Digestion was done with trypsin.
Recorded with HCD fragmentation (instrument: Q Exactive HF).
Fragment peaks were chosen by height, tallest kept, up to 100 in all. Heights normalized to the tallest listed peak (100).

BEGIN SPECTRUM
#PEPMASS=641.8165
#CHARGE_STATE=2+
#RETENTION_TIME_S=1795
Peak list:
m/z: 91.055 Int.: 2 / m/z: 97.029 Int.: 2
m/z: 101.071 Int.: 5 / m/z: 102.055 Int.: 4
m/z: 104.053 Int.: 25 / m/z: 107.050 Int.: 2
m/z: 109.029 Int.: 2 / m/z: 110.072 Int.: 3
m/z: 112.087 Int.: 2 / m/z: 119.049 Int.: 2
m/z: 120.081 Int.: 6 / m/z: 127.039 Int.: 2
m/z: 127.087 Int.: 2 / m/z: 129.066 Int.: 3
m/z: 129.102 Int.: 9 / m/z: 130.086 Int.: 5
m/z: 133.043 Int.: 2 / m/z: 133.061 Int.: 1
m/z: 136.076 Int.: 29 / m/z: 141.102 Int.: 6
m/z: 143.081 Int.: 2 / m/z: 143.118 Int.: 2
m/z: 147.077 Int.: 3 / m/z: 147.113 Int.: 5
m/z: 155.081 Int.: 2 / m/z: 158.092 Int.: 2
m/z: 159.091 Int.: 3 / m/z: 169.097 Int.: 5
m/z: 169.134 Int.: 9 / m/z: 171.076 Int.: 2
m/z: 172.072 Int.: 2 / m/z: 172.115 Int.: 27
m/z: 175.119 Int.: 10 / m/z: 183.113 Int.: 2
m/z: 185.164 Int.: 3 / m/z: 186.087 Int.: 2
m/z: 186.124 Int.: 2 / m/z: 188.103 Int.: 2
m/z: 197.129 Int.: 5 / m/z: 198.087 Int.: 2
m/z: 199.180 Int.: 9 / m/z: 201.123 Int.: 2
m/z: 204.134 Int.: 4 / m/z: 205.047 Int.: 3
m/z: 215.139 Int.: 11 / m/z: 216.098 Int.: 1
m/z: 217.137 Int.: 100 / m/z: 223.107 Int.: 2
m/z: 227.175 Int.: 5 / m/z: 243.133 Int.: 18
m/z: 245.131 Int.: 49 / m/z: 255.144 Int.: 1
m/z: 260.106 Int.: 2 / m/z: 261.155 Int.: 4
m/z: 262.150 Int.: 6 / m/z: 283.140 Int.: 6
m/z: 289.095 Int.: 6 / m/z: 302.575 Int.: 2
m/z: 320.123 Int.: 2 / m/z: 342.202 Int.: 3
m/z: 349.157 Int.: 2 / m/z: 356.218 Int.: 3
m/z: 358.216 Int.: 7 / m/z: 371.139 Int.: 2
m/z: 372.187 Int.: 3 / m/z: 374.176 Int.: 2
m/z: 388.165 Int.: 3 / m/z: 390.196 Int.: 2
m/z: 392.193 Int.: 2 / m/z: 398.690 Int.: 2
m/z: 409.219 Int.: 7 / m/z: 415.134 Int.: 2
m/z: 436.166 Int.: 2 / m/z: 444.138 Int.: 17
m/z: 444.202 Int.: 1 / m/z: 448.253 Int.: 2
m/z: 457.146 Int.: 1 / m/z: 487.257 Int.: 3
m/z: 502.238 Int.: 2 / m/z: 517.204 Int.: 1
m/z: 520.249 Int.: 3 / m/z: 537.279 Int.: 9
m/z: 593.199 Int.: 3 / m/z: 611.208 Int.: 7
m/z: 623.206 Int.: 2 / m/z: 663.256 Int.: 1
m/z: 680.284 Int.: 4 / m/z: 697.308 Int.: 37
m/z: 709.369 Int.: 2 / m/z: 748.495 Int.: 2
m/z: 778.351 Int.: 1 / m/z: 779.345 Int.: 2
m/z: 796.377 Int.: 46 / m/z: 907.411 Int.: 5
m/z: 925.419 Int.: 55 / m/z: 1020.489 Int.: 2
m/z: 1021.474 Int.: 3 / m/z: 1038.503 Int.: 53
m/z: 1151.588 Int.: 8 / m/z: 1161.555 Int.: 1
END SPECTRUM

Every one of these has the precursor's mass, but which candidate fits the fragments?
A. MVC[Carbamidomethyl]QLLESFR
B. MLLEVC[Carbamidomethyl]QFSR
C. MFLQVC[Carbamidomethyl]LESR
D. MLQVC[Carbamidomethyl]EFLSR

The answer is MLLEVC[Carbamidomethyl]QFSR, option B.

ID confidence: very strong, 99%
Explained peaks: 217.137 is a2 | 925.419 is y7 | 1038.503 is y8 | 245.131 is b2 | 796.377 is y6 | 697.308 is y5 | 104.053 is immonium M | 243.133 is int(LE) | 215.139 is int(LE-CO) | 175.119 is y1 | 537.279 is y4 | 199.180 is int(LL-CO) | 1151.588 is y9 | 358.216 is b3 | 409.219 is y3 | 262.150 is y2 | 289.095 is int(C[Carbamidomethyl]Q) | 120.081 is immonium F | 227.175 is int(LL) | 907.411 is y7-H2O | 101.071 is immonium Q | 102.055 is immonium E | 680.284 is y5-NH3 | 520.249 is y4-NH3 | 1021.474 is b8 | 388.165 is int(VC[Carbamidomethyl]Q) | 356.218 is int(LLE) | 487.257 is b4 | 342.202 is int(LEV) | 158.092 is y1-NH3 | 349.157 is y5^2 | 436.166 is int(C[Carbamidomethyl]QF) | 1020.489 is y8-H2O | 260.106 is int(VC[Carbamidomethyl]) | 133.043 is immonium C(cam) | 779.345 is y6-NH3 | 398.690 is y6^2 | 392.193 is y3-NH3 | 112.087 is immonium R-NH3 | 517.204 is int(EVC[Carbamidomethyl]Q)